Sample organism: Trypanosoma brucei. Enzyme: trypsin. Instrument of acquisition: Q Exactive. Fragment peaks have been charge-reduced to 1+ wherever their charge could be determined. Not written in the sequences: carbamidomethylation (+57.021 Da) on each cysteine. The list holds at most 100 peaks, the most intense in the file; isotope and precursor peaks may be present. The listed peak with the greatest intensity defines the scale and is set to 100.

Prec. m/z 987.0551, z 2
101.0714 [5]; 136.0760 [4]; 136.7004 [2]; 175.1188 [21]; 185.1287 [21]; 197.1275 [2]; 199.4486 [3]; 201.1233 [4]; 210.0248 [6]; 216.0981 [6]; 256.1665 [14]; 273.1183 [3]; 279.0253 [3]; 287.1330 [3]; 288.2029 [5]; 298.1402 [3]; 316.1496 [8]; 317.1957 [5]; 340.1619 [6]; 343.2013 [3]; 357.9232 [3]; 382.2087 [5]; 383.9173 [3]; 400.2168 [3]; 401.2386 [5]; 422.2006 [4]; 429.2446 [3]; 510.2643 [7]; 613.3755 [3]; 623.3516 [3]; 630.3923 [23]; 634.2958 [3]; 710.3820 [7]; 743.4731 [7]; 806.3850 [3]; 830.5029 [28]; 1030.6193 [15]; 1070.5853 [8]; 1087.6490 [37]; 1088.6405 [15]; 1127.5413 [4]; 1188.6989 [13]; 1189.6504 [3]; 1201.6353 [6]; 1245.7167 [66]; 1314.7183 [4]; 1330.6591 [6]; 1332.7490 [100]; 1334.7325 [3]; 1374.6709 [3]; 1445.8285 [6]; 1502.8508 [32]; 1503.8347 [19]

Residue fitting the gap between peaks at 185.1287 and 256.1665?
It works out to 71.0378, which fits alanine (A) (residue mass 71.0371).

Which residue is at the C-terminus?
Arginine (R)

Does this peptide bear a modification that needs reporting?
No modifications to list.

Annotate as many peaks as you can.
ion	m/z
y14	1332.7490
y13	1245.7167
y11	1087.6490
y16	1502.8508
y8	830.5029
y6	630.3923
b2	185.1287
y1	175.1188
y10	1030.6193
b3	256.1665
y12	1188.6989
b8-H2O	710.3820
b6-H2O	510.2643
y7	743.4731
y15	1445.8285
SQ internal	216.0981
imm(Q)	101.0714
y2	288.2029
SLSL internal	401.2386
y14-H2O	1314.7183
LS internal	201.1233
ASQ internal	287.1330
SQG internal	273.1183
b4	343.2013
y13²⁺	623.3516
y6-NH3	613.3755

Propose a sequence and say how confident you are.
IAASQGLSGTGSLSLGATLLR
Assignment confidence: 99%
Also possible: none

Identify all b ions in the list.
b2, b3 and b4.

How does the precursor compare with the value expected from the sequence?
The deviation from the calculated m/z of 987.0549 is +0.2 ppm.

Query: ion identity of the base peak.
The ion y14 gives the peak at m/z 1332.7490; it corresponds to the last 14 residues (SGTGSLSLGATLLR), charge 1+.